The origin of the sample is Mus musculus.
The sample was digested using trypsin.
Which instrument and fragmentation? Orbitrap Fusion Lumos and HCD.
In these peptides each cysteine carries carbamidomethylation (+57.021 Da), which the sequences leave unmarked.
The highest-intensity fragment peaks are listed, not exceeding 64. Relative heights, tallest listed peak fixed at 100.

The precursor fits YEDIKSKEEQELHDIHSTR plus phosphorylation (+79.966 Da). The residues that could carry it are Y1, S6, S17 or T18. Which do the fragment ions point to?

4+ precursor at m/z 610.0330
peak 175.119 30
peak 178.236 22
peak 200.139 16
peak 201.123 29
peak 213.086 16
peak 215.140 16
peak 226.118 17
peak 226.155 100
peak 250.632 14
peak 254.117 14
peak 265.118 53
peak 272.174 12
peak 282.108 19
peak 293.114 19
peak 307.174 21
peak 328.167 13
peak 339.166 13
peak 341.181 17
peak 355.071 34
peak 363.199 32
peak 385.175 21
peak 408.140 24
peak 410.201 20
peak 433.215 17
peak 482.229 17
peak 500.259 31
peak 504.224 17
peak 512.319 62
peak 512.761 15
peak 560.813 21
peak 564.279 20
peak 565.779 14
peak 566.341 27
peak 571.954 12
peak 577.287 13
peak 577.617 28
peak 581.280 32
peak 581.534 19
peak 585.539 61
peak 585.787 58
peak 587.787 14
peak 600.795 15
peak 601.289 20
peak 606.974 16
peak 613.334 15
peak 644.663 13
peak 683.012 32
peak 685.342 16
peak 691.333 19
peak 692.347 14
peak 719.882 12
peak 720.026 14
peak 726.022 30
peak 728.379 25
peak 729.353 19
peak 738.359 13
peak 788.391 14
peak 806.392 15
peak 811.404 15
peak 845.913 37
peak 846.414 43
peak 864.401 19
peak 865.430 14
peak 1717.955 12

With the modification on S6 there is a fit to b2 at 293.114 and b3 at 408.140; with it on Y1 there is not. y3 at 363.199, y4 at 500.259 and y6 at 728.379 can be matched with the modification on S6, but not with it on S17. Modification at S6 explains y3 at 363.199, y4 at 500.259 and y6 at 728.379; modification at T18 does not. The location is S6: YEDIKS(ph)KEEQELHDIHSTR.

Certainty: 99%
Annotated peaks: y1 = 175.119, y4 2+ = 250.632, a2 = 265.118, b2 = 293.114, y5 2+ = 307.174, y3 = 363.199, b3 = 408.140, y7 2+ = 433.215, y4 = 500.259, prec-H3PO4 4+ = 585.539, prec-H3PO4 4+ 13C = 585.787, y5 = 613.334, y6 = 728.379, y12-H2O 2+ = 738.359, b13-H3PO4 2+ = 806.392, y13 2+ = 811.404, y14-H3PO4 2+ = 845.913, y14-H3PO4 2+ 13C = 846.414, y7 = 865.430